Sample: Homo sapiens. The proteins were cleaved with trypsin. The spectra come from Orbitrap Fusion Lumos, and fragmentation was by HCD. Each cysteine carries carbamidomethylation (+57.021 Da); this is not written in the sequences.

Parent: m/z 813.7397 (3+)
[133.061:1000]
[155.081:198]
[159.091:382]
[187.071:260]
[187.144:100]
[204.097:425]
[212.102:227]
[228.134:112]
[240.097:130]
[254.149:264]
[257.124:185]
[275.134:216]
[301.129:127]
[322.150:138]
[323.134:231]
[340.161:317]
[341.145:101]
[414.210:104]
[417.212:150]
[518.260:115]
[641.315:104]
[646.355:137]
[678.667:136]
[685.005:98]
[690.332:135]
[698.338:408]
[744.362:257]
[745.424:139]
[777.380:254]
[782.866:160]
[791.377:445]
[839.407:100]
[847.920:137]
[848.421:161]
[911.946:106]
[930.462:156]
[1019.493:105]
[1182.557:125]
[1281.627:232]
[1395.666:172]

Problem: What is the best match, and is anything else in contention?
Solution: PGVYTKVCNYVNWIQQTIAAN
Reliability: near certain, 99%
Competing matches: none close

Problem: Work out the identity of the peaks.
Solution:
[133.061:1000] y1+
[155.081:198] b2+
[159.091:382] imm W
[187.071:260] y2-NH3+
[187.144:100] n/a
[204.097:425] y2+
[212.102:227] n/a
[228.134:112] n/a
[240.097:130] n/a
[254.149:264] b3+
[257.124:185] y3-H2O+
[275.134:216] y3+
[301.129:127] internal-NW
[322.150:138] n/a
[323.134:231] n/a
[340.161:317] n/a
[341.145:101] n/a
[414.210:104] internal-NWI
[417.212:150] b4+
[518.260:115] b5+
[641.315:104] b11++
[646.355:137] b6+
[678.667:136] n/a
[685.005:98] n/a
[690.332:135] n/a
[698.338:408] b12++
[744.362:257] n/a
[745.424:139] b7+
[777.380:254] n/a
[782.866:160] b13-NH3++
[791.377:445] b13++
[839.407:100] b14-NH3++
[847.920:137] b14++
[848.421:161] b14++ isotope
[911.946:106] b15++
[930.462:156] n/a
[1019.493:105] b9+
[1182.557:125] b10+
[1281.627:232] b11+
[1395.666:172] b12+